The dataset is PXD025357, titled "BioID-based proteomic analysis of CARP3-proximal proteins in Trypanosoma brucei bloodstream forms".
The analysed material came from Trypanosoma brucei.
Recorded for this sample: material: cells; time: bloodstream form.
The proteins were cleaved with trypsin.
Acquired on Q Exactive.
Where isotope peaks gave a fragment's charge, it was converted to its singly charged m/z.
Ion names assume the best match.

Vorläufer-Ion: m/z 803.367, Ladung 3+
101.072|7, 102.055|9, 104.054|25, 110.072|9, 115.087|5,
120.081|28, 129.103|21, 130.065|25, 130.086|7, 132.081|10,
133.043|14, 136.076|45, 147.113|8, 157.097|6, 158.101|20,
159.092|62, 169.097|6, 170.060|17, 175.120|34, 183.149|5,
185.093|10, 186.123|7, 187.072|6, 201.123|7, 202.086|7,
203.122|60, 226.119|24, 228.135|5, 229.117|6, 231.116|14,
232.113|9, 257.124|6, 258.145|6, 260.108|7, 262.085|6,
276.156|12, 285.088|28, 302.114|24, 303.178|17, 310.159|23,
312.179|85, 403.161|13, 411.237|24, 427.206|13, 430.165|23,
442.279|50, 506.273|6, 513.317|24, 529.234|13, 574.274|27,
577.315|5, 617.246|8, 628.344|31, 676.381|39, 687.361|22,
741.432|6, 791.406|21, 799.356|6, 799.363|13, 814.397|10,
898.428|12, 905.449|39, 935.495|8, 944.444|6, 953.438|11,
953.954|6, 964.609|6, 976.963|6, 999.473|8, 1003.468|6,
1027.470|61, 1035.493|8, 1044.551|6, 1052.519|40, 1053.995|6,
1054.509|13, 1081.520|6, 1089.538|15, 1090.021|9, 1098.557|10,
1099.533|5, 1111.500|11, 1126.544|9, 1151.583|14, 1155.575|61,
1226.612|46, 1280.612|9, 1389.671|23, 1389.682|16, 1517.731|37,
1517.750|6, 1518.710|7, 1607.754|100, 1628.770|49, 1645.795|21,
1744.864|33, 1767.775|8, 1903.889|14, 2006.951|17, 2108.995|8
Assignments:
175.120 → y1
312.179 → y2
427.206 → y3
574.274 → y4
687.361 → y5
1098.557 → y7
1155.575 → y8
1226.612 → y9
1389.671 → y10
1517.731 → y12
1645.795 → y13
1744.864 → y14
1003.468 → y16 2+
1053.995 → y17 2+
302.114 → b2
403.161 → b3
1081.520 → y7-NH3
1628.770 → y13-NH3
814.397 → y13-H2O 2+
944.444 → y15-NH3 2+
257.124 → int(QGA)
101.072 → immonium Q
110.072 → immonium H
120.081 → immonium F
133.043 → immonium C(cam)
136.076 → immonium Y
159.092 → immonium W
Match: WDTTC[Carbamidomethyl]VQGAYAGGK[Biotin]IFDHR (highly likely)
Formula: C106H154N30O31S2; Explained intensity: 38%; Cleavages seen: 14 of 18; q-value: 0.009; From protein: Uncharacterized protein (Tb08.29H22.140, Q57W16); Position in protein: 52-70; Organism: Trypanosoma brucei; Neutral mass: 2407.079 Da; Order not fixed by the main ion series: W1-D2, T4-C5, G8-A9, G13-K14